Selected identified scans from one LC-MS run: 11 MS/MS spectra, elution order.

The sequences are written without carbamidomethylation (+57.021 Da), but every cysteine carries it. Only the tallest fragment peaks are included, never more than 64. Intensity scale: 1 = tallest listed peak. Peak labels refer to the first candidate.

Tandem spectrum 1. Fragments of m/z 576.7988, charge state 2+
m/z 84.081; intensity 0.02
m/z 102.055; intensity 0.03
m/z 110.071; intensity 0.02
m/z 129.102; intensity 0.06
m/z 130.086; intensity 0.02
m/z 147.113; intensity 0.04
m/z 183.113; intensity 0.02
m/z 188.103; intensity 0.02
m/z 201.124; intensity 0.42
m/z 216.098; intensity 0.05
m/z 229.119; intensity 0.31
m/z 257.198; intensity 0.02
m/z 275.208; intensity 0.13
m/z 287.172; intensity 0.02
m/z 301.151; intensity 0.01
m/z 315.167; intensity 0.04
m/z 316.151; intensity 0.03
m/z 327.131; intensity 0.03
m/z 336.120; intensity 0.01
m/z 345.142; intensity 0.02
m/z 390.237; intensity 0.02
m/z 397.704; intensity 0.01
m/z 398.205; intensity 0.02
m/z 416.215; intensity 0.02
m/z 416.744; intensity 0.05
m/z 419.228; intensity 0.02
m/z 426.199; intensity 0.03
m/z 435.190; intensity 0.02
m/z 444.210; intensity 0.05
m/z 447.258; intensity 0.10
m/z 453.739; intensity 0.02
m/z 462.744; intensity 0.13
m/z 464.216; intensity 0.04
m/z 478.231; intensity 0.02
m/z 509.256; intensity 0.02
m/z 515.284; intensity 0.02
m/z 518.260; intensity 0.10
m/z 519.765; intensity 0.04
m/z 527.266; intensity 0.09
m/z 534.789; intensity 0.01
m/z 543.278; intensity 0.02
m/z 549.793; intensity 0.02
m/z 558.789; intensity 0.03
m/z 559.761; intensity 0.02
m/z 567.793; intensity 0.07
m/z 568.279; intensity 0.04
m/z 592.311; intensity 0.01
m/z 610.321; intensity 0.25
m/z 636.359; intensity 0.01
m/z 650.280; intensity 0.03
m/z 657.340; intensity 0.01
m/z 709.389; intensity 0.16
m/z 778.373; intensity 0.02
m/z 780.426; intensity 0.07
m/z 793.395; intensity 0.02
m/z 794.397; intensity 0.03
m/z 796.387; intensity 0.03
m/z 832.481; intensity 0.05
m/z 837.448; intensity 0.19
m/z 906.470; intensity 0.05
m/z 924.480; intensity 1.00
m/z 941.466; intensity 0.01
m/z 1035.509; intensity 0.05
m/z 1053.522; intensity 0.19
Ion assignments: 147.113: y1 +K, 275.208: y2 +K, 390.237: y3 +D, 447.258: y4 +G, 610.321: y5 +Y, 709.389: y6 +V, 780.426: y7 +A, 837.448: y8 +G, 419.228: y8(2+), 924.480: y9 +S, 462.744: y9(2+), 1053.522: y10 +E, 527.266: y10(2+), 229.119: b2 +VE, 316.151: b3 +S, 444.210: b5 +GA, 543.278: b6 +V, 129.102: y1-H2O, 130.086: y1-NH3, 257.198: y2-H2O, 592.311: y5-H2O, 906.470: y9-H2O, 453.739: y9-H2O(2+), 1035.509: y10-H2O, 518.260: y10-H2O(2+), 426.199: b5-H2O, 201.124: a2, 416.215: a5, 515.284: a6, 567.793: p-H2O(2+), 216.098: int(SGA), 301.151: int(GDK), 315.167: int(SGAV), 336.120: int(YGD), 345.142: int(ESGA), 435.190: int(VYGD), 464.216: int(YGDK), 84.081: imm K-NH3, 102.055: imm E
Candidate peptides:
- VESGAVYGDKK (99%)

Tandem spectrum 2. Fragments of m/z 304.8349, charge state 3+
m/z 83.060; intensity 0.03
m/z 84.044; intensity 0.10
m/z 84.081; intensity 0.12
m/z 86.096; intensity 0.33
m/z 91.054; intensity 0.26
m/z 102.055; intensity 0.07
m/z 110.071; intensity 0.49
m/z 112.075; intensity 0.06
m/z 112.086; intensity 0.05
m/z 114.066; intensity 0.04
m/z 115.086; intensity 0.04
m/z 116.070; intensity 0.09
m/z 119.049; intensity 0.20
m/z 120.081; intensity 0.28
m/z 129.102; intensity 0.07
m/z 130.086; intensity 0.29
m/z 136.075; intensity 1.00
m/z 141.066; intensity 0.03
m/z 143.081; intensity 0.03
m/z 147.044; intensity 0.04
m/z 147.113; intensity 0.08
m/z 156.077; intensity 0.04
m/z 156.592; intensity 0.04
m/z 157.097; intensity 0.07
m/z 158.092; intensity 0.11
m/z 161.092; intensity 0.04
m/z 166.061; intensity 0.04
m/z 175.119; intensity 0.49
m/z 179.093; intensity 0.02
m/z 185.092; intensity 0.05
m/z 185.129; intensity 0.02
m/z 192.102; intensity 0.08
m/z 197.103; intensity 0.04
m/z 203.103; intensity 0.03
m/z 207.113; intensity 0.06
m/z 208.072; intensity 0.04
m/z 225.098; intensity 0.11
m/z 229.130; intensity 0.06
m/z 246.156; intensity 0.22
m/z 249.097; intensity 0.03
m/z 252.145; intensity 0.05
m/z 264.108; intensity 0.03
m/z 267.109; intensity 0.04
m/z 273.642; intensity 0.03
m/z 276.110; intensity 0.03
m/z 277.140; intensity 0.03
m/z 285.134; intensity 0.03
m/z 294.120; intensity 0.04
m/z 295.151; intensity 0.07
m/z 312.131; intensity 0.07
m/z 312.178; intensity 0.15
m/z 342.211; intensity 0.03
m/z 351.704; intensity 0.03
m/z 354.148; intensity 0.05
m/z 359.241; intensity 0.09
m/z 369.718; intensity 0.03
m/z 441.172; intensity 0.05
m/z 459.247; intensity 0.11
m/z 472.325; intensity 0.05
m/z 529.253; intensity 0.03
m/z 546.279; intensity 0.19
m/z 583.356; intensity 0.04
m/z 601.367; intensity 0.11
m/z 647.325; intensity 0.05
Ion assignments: 175.119: y1 +R, 246.156: y2 +A, 359.241: y3 +L, 472.325: y4 +L, 601.367: y5 +E, 369.718: y6(2+) +H, 312.131: b3 +SSH, 441.172: b4 +E, 158.092: y1-NH3, 229.130: y2-NH3, 342.211: y3-NH3, 583.356: y5-H2O, 294.120: b3-H2O, 84.044: imm E-H2O, 86.096: imm L/I, 102.055: imm E, 110.071: imm H, 112.086: imm R-NH3
Candidate peptides:
- SSHELLAR (99%)

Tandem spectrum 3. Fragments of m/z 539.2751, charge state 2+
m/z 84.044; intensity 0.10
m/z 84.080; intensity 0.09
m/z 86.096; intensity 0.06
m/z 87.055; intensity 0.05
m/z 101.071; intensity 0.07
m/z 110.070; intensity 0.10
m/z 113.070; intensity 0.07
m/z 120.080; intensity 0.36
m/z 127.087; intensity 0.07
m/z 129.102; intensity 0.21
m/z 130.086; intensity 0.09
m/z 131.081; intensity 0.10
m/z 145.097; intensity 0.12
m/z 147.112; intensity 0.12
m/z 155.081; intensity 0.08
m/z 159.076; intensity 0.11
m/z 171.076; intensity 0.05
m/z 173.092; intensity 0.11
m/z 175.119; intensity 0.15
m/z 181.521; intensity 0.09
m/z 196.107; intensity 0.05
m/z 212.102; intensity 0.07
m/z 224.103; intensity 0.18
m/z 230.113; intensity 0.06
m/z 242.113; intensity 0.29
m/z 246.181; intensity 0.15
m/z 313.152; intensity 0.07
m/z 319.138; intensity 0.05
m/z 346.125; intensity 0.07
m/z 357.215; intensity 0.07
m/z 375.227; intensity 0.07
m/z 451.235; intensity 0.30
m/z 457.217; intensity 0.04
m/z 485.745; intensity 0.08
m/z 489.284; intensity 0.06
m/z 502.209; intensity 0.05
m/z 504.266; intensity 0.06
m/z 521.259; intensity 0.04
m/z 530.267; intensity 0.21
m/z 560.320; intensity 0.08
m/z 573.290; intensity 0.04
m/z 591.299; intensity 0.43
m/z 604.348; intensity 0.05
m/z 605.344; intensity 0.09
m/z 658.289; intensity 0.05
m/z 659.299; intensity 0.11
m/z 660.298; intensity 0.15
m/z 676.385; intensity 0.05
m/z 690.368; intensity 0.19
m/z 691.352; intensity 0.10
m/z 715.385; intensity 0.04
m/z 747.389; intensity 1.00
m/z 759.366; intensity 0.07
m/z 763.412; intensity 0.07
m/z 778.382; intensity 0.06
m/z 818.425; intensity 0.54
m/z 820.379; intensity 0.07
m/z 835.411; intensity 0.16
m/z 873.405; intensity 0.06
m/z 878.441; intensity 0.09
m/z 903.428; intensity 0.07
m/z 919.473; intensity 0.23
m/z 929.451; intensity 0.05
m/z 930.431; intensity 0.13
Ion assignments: 147.112: y1 +K, 246.181: y2 +V, 375.227: y3 +E, 504.266: y4 +E, 591.299: y5 +S, 690.368: y6 +V, 747.389: y7 +G, 818.425: y8 +A, 919.473: y9 +T, 159.076: b2 +AS, 129.102: y1-H2O, 130.086: y1-NH3, 357.215: y3-H2O, 573.290: y5-H2O, 451.235: y9-H2O(2+), 242.113: b3-H2O, 313.152: b4-H2O, 131.081: a2, 530.267: p-H2O(2+), 145.097: int(TA-CO), 155.081: int(TA-H2O), 173.092: int(TA), 212.102: int(TAG-H2O), 230.113: int(TAG), 346.125: int(SEE), 84.044: imm E-H2O, 84.080: imm K-NH3
Candidate peptides:
- ASTAGVSEEVK (99%)

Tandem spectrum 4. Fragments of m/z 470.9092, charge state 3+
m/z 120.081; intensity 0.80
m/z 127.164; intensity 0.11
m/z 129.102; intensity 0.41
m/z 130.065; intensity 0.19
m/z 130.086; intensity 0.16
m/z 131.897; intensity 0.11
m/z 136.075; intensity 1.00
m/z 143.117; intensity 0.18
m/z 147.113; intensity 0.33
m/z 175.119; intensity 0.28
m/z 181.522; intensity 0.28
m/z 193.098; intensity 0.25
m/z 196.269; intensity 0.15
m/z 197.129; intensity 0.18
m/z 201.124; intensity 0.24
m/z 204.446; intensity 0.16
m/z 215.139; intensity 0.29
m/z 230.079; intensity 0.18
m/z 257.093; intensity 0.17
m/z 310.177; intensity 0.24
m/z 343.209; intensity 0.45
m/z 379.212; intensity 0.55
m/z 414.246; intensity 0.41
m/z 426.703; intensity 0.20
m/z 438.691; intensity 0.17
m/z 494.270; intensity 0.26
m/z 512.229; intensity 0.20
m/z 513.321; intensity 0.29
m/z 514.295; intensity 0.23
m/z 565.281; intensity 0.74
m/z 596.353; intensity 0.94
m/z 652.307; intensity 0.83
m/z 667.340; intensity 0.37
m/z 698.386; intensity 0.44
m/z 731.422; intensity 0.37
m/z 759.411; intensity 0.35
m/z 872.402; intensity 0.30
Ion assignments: 175.119: y1 +R, 379.212: y3 +FG, 565.281: y5 +GE, 652.307: y6 +S, 872.402: y8 +GY, 343.209: b3 +SRV, 596.353: b6 +PVG, 759.411: b7 +Y, 731.422: a7, 197.129: int(VP), 120.081: imm F, 136.075: imm Y
Candidate peptides:
- SRVPVGYSGEFGR (99%)

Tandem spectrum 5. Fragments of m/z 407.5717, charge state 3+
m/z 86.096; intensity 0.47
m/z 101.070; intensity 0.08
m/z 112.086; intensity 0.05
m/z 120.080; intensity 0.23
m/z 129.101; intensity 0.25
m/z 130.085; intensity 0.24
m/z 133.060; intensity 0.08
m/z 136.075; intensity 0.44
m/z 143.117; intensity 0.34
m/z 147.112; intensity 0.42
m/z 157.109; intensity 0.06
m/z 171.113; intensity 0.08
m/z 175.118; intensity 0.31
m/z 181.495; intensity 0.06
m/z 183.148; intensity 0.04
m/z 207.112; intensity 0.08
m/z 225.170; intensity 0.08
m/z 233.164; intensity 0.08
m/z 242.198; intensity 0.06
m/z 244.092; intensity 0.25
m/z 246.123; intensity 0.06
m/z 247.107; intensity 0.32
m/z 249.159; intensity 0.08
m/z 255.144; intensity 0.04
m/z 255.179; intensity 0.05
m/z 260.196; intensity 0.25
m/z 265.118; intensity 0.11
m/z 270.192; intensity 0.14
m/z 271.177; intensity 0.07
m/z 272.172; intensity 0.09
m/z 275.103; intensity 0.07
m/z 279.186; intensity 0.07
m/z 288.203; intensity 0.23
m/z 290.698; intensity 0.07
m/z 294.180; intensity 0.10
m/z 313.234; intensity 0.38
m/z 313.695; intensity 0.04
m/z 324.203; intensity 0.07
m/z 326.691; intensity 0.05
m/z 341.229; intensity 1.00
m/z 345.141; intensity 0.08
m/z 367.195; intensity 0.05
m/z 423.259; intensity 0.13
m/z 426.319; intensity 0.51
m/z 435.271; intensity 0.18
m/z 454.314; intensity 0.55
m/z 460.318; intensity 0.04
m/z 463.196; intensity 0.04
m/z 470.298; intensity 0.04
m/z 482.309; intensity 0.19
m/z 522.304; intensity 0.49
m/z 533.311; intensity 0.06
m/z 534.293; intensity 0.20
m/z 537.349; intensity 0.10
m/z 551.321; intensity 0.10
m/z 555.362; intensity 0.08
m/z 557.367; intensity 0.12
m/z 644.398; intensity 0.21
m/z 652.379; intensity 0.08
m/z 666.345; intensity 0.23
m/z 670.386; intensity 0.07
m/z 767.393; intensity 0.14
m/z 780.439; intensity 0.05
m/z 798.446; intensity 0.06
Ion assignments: 147.112: y1 +K, 260.196: y2 +L, 423.259: y3 +Y, 551.321: y4 +Q, 666.345: y5 +D, 767.393: y6 +T, 270.192: b2 +RI, 341.229: b3 +A, 454.314: b4 +L, 555.362: b5 +T, 670.386: b6 +D, 798.446: b7 +Q, 129.101: y1-H2O, 130.085: y1-NH3, 533.311: y4-H2O, 534.293: y4-NH3, 324.203: b3-NH3, 537.349: b5-H2O, 652.379: b6-H2O, 326.691: b6-H2O(2+), 780.439: b7-H2O, 242.198: a2, 313.234: a3, 426.319: a4, 244.092: int(DQ), 345.141: int(TDQ), 86.096: imm L/I, 101.070: imm Q, 112.086: imm R-NH3, 136.075: imm Y
Candidate peptides:
- RIALTDQYLK (99%)

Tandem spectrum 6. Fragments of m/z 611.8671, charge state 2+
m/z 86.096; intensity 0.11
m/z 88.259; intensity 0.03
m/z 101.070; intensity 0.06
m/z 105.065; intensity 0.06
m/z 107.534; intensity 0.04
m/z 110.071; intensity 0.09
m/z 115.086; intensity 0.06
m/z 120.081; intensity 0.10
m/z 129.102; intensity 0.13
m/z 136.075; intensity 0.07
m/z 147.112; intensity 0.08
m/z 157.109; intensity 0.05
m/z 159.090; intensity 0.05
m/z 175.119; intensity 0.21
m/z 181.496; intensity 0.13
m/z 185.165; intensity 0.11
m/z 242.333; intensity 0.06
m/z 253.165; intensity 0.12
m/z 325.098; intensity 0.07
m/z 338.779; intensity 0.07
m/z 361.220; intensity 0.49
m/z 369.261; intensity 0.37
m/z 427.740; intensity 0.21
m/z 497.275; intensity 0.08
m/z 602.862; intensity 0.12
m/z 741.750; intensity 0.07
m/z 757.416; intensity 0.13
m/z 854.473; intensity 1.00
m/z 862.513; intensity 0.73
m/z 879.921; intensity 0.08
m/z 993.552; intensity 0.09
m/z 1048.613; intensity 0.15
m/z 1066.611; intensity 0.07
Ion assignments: 175.119: y1 +R, 361.220: y3 +VS, 757.416: y7, 854.473: y8 +P, 427.740: y8(2+), 369.261: b3 +VLR, 862.513: b8, 1048.613: b10 +VS, 157.109: y1-H2O, 993.552: y9-NH3, 497.275: y9-NH3(2+), 185.165: a2, 602.862: p-H2O(2+), 86.096: imm L/I
Candidate peptides:
- VLRPPALDVSR (90%)

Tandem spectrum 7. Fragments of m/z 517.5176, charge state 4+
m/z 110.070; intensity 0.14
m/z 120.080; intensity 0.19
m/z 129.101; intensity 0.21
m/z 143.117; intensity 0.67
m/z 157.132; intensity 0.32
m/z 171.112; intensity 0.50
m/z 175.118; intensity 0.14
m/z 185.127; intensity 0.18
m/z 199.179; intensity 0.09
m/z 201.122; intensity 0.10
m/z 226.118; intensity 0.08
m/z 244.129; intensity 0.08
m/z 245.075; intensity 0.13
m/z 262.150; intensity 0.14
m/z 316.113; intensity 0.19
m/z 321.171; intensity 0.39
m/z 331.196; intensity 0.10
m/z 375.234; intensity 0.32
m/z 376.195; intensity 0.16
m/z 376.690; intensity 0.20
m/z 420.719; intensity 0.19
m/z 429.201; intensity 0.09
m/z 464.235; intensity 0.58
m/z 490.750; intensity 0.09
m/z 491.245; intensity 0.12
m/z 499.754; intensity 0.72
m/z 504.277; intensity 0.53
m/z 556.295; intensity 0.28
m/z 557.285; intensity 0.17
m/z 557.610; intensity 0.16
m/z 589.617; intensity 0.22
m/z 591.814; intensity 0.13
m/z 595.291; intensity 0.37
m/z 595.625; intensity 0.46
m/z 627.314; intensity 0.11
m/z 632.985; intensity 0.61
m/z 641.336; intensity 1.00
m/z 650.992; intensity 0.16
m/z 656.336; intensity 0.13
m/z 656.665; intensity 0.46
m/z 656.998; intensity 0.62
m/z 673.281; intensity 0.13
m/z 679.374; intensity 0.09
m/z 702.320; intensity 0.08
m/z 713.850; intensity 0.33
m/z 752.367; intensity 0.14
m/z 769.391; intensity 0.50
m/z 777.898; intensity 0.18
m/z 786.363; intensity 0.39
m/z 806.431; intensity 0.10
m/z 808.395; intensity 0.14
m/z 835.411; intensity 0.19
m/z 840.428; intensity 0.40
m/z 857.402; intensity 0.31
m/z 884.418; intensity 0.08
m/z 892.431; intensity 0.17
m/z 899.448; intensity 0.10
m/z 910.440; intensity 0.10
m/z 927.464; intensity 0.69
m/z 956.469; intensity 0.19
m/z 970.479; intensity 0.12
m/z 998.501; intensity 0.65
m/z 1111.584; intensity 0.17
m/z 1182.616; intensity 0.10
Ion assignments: 175.118: y1 +R, 262.150: y2 +S, 375.234: y3 +L, 504.277: y4 +E, 641.336: y5 +H, 321.171: y5(2+), 769.391: y6 +Q, 840.428: y7 +A, 420.719: y7(2+), 927.464: y8 +S, 464.235: y8(2+), 998.501: y9 +A, 499.754: y9(2+), 1111.584: y10 +L, 556.295: y10(2+), 1182.616: y11 +A, 591.814: y11(2+), 656.336: y12(2+) +E, 777.898: y14(2+) +KD, 835.411: y15(2+) +D, 892.431: y16(2+) +N, 595.291: y16(3+), 632.985: y17(3+) +L, 656.665: y18(3+) +A, 171.112: b2 +VA, 956.469: b9, 244.129: y4-NH3(2+), 752.367: y6-NH3, 376.195: y6-H2O(2+), 376.690: y6-NH3(2+), 910.440: y8-NH3, 490.750: y9-H2O(2+), 491.245: y9-NH3(2+), 143.117: a2, 157.132: int(AL-CO), 185.127: int(AL), 201.122: int(LS), 245.075: int(DE), 316.113: int(DEA), 429.201: int(DEAL), 110.070: imm H, 595.625: y16(3+) iso1, 656.998: y18(3+) iso1
Candidate peptides:
- VALNDKDEALASAQHELSR (99%)

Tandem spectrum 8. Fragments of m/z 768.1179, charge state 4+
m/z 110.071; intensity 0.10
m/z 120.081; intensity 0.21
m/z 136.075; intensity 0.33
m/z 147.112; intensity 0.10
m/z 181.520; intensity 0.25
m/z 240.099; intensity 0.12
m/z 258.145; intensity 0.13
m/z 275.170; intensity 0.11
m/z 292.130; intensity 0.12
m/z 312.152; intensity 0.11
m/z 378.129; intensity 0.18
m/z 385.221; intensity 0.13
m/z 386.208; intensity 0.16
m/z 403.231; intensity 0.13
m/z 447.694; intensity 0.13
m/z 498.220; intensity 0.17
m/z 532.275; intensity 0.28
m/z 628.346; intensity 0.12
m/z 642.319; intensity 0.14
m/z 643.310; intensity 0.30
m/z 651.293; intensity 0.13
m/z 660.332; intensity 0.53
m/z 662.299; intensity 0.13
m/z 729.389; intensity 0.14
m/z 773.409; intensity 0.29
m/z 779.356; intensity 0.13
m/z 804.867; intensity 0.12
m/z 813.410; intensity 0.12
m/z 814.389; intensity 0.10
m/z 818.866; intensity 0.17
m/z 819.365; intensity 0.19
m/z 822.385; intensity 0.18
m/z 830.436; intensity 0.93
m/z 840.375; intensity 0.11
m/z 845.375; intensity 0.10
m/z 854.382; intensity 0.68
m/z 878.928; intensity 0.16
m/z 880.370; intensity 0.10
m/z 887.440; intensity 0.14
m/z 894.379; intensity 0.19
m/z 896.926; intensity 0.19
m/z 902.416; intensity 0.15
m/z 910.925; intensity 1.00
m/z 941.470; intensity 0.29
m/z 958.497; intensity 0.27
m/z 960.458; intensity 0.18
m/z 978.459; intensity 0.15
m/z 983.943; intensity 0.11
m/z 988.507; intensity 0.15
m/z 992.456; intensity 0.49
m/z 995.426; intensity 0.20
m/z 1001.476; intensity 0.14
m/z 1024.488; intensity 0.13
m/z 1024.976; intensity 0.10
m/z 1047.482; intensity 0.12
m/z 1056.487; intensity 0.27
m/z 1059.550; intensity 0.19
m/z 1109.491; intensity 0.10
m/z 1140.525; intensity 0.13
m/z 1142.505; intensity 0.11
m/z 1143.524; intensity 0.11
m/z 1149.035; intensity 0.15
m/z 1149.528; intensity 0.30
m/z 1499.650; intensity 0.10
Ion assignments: 147.112: y1 +K, 275.170: y2 +Q, 403.231: y3 +Q, 532.275: y4 +E, 660.332: y5 +Q, 773.409: y6 +L, 830.436: y7 +G, 958.497: y8 +Q, 651.293: b5, 779.356: b6 +Q, 894.379: b7 +D, 447.694: b7(2+), 995.426: b8 +T, 498.220: b8(2+), 1142.505: b9 +F, 1499.650: b12 +TQQ, 818.866: b13(2+) +H, 854.382: b14(2+) +A, 910.925: b15(2+) +L, 992.456: b16(2+) +Y, 1056.487: b17(2+) +Q, 1149.035: b19(2+) +QG, 258.145: y2-NH3, 385.221: y3-H2O, 386.208: y3-NH3, 642.319: y5-H2O, 643.310: y5-NH3, 813.410: y7-NH3, 941.470: y8-NH3, 845.375: b14-H2O(2+), 902.416: b15-NH3(2+), 983.943: b16-NH3(2+), 1047.482: b17-H2O(2+), 1140.525: b19-NH3(2+), 292.130: int(YQ), 110.071: imm H, 120.081: imm F, 136.075: imm Y, 819.365: b13(2+) iso1, 1149.528: b19(2+) iso1
Candidate peptides:
- AM(ox)REFQDTFTQQHALYQQGLQEQQK (99%)

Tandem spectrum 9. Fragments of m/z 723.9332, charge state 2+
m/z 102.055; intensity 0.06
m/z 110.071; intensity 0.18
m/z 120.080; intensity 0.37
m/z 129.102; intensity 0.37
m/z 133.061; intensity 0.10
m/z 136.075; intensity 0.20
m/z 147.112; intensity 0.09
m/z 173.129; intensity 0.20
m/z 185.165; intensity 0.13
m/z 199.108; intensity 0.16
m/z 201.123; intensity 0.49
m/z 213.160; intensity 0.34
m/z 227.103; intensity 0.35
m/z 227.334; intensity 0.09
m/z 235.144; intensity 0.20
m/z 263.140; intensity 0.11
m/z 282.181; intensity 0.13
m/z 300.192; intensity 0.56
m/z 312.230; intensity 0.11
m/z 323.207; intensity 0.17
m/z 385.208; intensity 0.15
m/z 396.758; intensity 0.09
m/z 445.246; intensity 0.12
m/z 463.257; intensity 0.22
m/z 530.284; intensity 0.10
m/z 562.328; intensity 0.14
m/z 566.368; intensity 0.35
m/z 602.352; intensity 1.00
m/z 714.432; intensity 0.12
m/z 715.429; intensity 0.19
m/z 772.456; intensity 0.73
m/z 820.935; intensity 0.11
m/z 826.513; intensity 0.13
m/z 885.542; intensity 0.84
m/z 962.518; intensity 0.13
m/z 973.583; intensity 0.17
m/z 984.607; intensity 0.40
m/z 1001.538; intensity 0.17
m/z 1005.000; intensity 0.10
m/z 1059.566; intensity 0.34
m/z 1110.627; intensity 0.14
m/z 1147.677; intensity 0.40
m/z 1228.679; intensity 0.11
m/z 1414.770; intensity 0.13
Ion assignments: 147.112: y1 +K, 602.352: y6, 715.429: y7 +I, 772.456: y8 +G, 885.542: y9 +I, 984.607: y10 +V, 1147.677: y11 +Y, 201.123: b2 +SL, 300.192: b3 +V, 463.257: b4 +Y, 562.328: b5 +V, 129.102: y1-H2O, 282.181: b3-H2O, 445.246: b4-H2O, 173.129: a2, 185.165: int(LV-CO), 213.160: int(LV), 235.144: int(VY-CO), 263.140: int(VY), 385.208: int(IPSS), 136.075: imm Y
Candidate peptides:
- SLVYVIGIPSSIAK (99%)

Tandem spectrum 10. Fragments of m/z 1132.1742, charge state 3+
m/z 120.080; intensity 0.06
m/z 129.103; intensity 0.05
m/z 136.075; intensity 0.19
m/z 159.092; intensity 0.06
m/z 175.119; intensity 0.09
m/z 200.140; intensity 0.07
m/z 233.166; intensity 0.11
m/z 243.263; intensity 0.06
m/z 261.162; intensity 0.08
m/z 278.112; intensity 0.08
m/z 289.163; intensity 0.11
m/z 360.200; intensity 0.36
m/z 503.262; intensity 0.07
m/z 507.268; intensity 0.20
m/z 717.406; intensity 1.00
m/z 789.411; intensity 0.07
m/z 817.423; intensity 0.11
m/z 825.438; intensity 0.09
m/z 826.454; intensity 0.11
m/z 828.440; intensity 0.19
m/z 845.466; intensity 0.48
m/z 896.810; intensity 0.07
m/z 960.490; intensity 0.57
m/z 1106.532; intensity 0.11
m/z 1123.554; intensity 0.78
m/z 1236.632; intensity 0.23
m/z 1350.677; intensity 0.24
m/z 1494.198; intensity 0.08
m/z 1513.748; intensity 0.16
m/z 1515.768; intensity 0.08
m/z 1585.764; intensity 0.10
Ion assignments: 175.119: y1 +R, 289.163: y2 +N, 360.200: y3 +A, 507.268: y4 +F, 717.406: y6 +PL, 845.466: y7 +Q, 960.490: y8 +D, 1123.554: y9 +Y, 1236.632: y10 +L, 1350.677: y11 +N, 1513.748: y12 +Y, 261.162: b2 +LF, 503.262: b4 +NQ, 817.423: b8, 828.440: y7-NH3, 1106.532: y9-NH3, 233.166: a2, 278.112: int(YN), 120.080: imm F, 136.075: imm Y
Candidate peptides:
- LFNQSAGVDSGFDGGNDEAYNLYDQPLFANR (90%)

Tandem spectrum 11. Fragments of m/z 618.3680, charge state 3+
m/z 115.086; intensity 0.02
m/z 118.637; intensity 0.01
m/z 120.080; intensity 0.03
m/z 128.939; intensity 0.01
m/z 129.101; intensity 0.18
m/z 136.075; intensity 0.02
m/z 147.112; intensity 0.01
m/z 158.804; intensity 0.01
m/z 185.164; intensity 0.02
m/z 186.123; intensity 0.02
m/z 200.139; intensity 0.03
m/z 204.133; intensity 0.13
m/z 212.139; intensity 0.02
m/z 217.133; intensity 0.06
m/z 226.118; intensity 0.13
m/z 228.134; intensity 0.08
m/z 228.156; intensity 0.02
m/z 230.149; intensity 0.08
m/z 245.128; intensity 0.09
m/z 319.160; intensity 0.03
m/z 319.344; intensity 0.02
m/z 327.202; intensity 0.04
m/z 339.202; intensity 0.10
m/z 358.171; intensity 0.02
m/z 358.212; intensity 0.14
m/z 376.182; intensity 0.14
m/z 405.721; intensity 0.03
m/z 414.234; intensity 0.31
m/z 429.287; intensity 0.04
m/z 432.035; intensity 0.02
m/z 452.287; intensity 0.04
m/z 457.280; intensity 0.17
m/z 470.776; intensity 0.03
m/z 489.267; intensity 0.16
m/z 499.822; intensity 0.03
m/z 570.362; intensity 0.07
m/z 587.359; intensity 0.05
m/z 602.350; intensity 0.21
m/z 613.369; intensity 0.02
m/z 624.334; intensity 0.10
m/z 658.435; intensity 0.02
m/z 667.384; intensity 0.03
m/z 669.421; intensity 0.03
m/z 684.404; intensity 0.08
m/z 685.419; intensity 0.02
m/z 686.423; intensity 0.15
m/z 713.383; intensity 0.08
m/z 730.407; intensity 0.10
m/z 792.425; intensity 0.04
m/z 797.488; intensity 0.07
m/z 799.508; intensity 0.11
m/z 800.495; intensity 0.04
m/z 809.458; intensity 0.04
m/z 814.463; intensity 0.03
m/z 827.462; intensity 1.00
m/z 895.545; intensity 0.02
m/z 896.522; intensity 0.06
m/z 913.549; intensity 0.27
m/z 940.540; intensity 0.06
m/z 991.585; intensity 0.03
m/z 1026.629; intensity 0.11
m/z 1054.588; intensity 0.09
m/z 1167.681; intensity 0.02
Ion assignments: 147.112: y1 +K, 204.133: y2 +G, 319.160: y3 +D, 376.182: y4 +G, 489.267: y5 +L, 602.350: y6 +L, 730.407: y7 +Q, 827.462: y8 +P, 414.234: y8(2+), 940.540: y9 +L, 470.776: y9(2+), 1054.588: y10 +N, 1167.681: y11 +L, 230.149: b2 +TK, 327.202: b3 +P, 587.359: b5 +FL, 686.423: b6 +V, 799.508: b7 +L, 913.549: b8 +N, 457.280: b8(2+), 1026.629: b9 +L, 129.101: y1-H2O, 186.123: y2-H2O, 358.171: y4-H2O, 713.383: y7-NH3, 809.458: y8-H2O, 405.721: y8-NH3(2+), 212.139: b2-H2O, 895.545: b8-H2O, 896.522: b8-NH3, 200.139: int(LN-CO), 217.133: int(PF-CO), 226.118: int(PQ), 228.134: int(LN), 245.128: int(PF), 339.202: int(LPQ), 358.212: int(PFL), 452.287: int(LPQL), 570.362: int(PFLVL), 624.334: int(PQLLGD), 684.404: int(PFLVLN), 120.080: imm F
Candidate peptides:
- TKPFLVLNLPQLLGDGK (99%)

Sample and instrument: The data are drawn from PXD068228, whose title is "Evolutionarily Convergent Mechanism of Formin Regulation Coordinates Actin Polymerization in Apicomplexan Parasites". The sample derives from Toxoplasma gondii ME49. Experimental condition: strain: ME49; extract: in-gel tryptic digest. The protease used was trypsin. Run on Orbitrap Eclipse.